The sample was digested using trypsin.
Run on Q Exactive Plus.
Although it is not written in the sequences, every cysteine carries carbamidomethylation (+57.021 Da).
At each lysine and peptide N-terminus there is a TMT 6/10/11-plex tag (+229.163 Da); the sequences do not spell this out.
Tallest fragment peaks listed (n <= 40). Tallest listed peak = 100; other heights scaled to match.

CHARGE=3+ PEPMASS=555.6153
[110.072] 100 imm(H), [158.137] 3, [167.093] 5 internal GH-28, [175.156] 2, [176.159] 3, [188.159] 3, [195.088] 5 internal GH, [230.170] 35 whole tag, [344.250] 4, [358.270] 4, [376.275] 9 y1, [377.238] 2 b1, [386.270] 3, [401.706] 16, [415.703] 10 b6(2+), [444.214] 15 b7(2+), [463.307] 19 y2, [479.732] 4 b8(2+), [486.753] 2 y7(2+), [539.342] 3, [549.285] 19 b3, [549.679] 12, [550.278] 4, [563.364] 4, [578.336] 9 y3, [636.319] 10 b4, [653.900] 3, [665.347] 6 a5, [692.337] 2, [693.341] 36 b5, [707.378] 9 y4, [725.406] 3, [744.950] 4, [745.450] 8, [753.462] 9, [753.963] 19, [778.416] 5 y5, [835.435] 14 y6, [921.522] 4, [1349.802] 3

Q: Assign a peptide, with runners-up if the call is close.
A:
- FGDSGHGAEDSK - very high, 99%